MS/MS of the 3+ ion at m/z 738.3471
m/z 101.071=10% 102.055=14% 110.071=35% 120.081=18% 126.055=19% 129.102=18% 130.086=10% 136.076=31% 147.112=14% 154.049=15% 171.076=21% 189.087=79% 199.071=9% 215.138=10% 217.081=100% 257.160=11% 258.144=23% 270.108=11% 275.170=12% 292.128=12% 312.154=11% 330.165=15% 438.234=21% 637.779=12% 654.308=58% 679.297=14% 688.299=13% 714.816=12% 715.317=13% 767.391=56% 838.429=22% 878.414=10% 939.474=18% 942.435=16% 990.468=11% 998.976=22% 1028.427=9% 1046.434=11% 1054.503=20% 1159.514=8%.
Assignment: SEIESDHTFLDTAISEYQK - 0.99
Calculated monoisotopic mass: 2212.0172 Da
Backbone bonds with an ion: 11 of 18
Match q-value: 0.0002
From protein: Bm4944, isoform e (Bm4944, A0A0J9XV57)
Taxon: Brugia malayi
Assigned peaks: {"217.081": "b2", "189.087": "a2", "654.308": "y5", "767.391": "y6", "110.071": "imm H", "136.076": "imm Y", "258.144": "y2-17", "998.976": "y17^2+", "838.429": "y7", "438.234": "y3", "1054.503": "y9", "939.474": "y8", "129.102": "y1-18", "120.081": "imm F", "942.435": "y16^2+", "330.165": "b3", "102.055": "imm E", "147.112": "y1", "679.297": "b12-18^2+", "715.317": "b13-18^2+ isotope", "688.299": "b12^2+", "275.170": "y2", "292.128": "int(YQ)", "637.779": "b11^2+", "714.816": "b13-18^2+", "257.160": "y2-18", "312.154": "b3-18", "990.468": "y17-17^2+", "1046.434": "b9", "101.071": "imm Q", "130.086": "y1-17", "199.071": "b2-18", "1028.427": "b9-18", "1159.514": "b10"}

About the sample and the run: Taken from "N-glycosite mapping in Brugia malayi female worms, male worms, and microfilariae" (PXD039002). Species of origin: Brugia malayi. Experimental condition: material: whole worms; time: adult male; treatment: PNGase F deglycosylation in 18O water; extract: total tryptic peptides (no enrichment). Protease for the digest: trypsin. Mass spectrometer used: Q Exactive.